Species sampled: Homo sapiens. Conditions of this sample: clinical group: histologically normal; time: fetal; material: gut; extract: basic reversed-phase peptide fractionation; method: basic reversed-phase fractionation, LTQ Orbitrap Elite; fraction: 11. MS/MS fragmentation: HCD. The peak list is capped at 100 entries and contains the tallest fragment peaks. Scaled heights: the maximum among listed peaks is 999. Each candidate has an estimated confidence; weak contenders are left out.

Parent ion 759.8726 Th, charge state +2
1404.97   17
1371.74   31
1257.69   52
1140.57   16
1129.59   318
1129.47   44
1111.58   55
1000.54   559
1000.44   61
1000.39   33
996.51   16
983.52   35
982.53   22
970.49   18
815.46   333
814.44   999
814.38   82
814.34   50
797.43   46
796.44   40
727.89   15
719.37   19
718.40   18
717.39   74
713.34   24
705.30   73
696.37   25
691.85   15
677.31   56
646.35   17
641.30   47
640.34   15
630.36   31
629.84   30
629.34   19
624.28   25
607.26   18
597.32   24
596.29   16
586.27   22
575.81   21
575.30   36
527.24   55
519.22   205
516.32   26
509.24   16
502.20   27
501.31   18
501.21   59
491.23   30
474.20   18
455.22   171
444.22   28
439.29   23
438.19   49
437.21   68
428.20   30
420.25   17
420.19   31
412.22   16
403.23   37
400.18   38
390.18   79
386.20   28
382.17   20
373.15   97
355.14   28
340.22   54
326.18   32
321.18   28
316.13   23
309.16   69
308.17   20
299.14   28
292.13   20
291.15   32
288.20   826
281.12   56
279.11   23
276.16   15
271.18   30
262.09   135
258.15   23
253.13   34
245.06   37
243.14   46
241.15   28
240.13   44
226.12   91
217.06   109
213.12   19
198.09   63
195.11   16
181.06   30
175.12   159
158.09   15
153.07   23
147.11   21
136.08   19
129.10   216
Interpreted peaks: 158.09: y1-NH3+ | 175.12: y1+ | 198.09: b2-CH4SO+ | 240.13: int(KE-H2O) | 243.14: int(NK) | 245.06: b2-NH3+ | 258.15: int(KE) | 262.09: b2+ | 271.18: y2-NH3+ | 281.12: int(PSN-H2O) | 288.20: y2+ | 299.14: int(PSN) | 316.13: int(EW) | 326.18: b3-CH4SO+ | 373.15: b3-NH3+ | 386.20: y3-NH3+ | 390.18: b3+ | 403.23: y3+ | 412.22: int(PSNL) | 444.22: int(KEW) | 455.22: b4-CH4SO+ | 491.23: a4+ | 501.21: b4-H2O+ | 502.20: b4-NH3+ | 516.32: y4+ | 519.22: b4+ | 527.24: int(PSNLD) | 629.34: y10++ | 630.36: y5+ | 641.30: b5-CH4SO+ | 677.31: a5+ | 705.30: b5+ | 717.39: y6+ | 814.44: y7+
Peptide candidates:
1) M(ox)NKEWPSNLDLR [0.99]
PTMs: oxidation on M1 | Error: +0.6 ppm | Organism: Homo sapiens | Neutral mass: 1517.731 Da | Residues whose order the peaks leave open: M1-N2